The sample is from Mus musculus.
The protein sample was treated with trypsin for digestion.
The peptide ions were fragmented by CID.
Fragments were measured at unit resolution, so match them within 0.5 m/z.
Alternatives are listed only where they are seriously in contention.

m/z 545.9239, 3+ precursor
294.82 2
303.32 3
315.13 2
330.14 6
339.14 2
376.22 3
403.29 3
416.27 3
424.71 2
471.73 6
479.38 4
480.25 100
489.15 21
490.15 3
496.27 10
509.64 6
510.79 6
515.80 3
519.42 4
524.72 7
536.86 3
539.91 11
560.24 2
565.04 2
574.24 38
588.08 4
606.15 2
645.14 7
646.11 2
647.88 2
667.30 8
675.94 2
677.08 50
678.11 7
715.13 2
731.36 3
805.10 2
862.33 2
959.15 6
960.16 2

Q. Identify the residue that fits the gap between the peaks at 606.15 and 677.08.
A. The separation is 70.93, consistent with alanine (A) at residue mass 71.04.

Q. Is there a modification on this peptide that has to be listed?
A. Yes (a TMT 6/10/11-plex tag on the N-terminus, carbamidomethylation on C1 and carbamidomethylation on C7).

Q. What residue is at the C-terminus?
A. That is arginine (R).

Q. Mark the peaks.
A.
403.29 y6^2
480.25 y8^2
489.15 y3
490.15 y3+i
496.27 b7^2
524.72 b8^2
539.91 prec-H2O^3
574.24 b9^2
606.15 b3
645.14 y5
646.11 y5+i
667.30 b10^2
677.08 b4
678.11 b4+i
731.36 b11^2
959.15 y8
960.16 y8+i

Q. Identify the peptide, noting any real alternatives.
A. [TMT6plex]-C[Carbamidomethyl]ESAPGC[Carbamidomethyl]GVWQR
Chance of being right: 99%

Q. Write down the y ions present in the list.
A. y3, y5, y6 and y8.